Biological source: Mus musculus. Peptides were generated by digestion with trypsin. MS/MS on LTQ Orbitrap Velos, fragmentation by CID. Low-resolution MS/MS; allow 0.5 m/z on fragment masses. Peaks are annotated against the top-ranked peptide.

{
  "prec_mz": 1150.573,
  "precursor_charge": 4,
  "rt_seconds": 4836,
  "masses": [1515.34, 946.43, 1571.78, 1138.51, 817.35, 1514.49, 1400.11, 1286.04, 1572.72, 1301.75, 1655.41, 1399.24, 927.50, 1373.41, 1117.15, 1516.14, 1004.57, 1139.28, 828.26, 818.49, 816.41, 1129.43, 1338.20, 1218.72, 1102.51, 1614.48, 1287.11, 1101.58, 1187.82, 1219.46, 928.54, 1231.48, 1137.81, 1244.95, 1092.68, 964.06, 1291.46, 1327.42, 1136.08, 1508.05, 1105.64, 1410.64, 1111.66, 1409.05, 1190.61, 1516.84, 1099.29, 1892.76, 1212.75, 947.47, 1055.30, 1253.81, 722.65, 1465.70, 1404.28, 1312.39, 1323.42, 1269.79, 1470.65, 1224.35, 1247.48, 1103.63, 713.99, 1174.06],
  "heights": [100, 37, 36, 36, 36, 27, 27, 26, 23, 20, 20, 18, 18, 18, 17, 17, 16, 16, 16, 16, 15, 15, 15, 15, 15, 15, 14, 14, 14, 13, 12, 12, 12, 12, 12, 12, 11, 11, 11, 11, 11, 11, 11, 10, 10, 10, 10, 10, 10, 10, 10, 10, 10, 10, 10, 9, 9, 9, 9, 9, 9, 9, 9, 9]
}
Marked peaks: 817.35 is y5+ | 946.43 is y6+ +E | 1291.46 is y9+ +DTE | 1614.48 is y28++ | 927.50 is b7+ | 1571.78 is b13+ | 1138.51 is b9-H2O+ | 1218.72 is b22-H2O++ | 818.49 is y5+ iso1 | 928.54 is b7+ iso1 | 947.47 is y6+ iso1 | 1572.72 is b13+ iso1
Matches:
  [TMT6plex]-VVTSPDVQTSEAQPQEGEDGLGSANLVEQLDTEEPEQSK[TMT6plex] | 90%
Modifications: a TMT 6/10/11-plex tag on the N-terminus and a TMT 6/10/11-plex tag on K39 | Backbone bonds with an ion: 6 of 38 | Taxon: Mus musculus | Measured neutral mass: 4598.263 Da | Stretches of unproven order: V1-V7, Q8-E11, A12-Q13, P14-L30, D31-E33, P35-K39